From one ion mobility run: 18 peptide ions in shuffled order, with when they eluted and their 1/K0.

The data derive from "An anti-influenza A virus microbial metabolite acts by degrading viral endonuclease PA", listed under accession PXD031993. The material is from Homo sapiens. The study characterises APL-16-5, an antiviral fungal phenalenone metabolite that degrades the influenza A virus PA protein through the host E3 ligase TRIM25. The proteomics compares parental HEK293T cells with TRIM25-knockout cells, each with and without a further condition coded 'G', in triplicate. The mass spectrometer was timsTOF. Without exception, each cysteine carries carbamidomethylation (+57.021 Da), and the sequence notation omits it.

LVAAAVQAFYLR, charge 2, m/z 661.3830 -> 1/K0 0.959, RT 63.9 min
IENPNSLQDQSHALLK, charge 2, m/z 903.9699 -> 1/K0 1.189, RT 32.7 min
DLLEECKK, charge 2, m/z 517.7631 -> 1/K0 0.859, RT 13.3 min
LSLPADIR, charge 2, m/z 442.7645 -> 1/K0 0.807, RT 41.7 min
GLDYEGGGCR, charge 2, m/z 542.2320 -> 1/K0 0.853, RT 13.2 min
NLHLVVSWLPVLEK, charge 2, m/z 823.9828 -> 1/K0 1.098, RT 79.5 min
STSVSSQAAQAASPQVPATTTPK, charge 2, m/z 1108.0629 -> 1/K0 1.227, RT 26.7 min
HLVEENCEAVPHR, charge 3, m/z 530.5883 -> 1/K0 0.843, RT 10.7 min
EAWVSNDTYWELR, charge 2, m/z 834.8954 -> 1/K0 1.073, RT 61.1 min
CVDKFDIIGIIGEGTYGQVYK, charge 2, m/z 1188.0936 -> 1/K0 1.292, RT 76.6 min
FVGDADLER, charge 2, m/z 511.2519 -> 1/K0 0.854, RT 24.9 min
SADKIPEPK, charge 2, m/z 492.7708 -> 1/K0 0.827, RT 9.2 min
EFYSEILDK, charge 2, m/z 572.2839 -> 1/K0 0.930, RT 48.8 min
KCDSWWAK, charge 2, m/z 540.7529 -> 1/K0 0.867, RT 22.3 min
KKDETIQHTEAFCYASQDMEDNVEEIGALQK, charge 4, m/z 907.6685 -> 1/K0 0.955, RT 54.0 min
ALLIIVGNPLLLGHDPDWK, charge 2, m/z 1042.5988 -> 1/K0 1.274, RT 83.3 min
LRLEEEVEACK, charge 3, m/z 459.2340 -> 1/K0 0.770, RT 24.4 min
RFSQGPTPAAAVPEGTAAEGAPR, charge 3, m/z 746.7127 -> 1/K0 1.068, RT 28.0 min